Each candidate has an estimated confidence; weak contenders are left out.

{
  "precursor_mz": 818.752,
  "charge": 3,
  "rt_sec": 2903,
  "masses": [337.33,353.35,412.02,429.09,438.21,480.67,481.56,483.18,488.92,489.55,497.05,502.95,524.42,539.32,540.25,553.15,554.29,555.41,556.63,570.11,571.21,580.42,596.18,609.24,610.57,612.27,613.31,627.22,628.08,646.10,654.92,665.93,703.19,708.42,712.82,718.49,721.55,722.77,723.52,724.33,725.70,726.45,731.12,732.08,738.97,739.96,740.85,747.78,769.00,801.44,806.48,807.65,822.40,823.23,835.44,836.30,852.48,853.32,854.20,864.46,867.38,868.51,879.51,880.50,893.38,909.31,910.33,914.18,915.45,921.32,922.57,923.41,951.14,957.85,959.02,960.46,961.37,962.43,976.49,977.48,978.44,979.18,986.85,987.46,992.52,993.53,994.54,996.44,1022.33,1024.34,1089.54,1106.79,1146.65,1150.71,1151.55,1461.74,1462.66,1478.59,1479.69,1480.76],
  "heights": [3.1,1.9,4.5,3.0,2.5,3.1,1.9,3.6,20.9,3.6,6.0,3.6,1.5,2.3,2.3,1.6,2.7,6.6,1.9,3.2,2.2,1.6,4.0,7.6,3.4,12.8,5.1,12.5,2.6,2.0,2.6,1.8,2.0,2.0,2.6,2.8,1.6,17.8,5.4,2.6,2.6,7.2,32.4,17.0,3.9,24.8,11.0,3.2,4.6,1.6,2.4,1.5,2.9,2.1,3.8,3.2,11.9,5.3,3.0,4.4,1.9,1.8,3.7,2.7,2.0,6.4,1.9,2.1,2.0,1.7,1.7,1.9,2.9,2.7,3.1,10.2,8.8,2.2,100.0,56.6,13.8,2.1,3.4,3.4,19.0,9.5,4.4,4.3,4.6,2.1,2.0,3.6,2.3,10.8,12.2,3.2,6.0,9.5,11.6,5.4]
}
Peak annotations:
y10 976.49
y10 iso1 977.48
b17-H2O^2 731.12
b17^2 739.96
y10^2 488.92
y6 612.27
b8 627.22
y25^2 1150.71
b17 1478.59
b8-H2O 609.24
b11 909.31
y6 iso1 613.31
y9 879.51
b6 483.18
y8 822.40
b15^2 654.92
b8 iso1 628.08
y12 1146.65
b12 1024.34
y11 1089.54
b11 iso1 910.33
Top candidate: GPP[Oxidation]GSAGSPGKDGLNGLPGPIGPP[Oxidation]GP[Oxidation]R, probability 0.35 or GPP[Oxidation]GSAGSPGKDGLNGLPGPIGP[Oxidation]P[Oxidation]GPR, probability 0.35 or something unlisted, probability 0.30
Precursor neutral mass: 2453.234 Da

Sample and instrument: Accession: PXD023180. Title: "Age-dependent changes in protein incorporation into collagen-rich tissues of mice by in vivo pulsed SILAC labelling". The sample material stems from Mus musculus. Sample details: treatment: pulsed SILAC heavy lysine diet. Proteolysis: trypsin. MS2 fragmentation method: CID. Fragment tolerance: 0.5 m/z.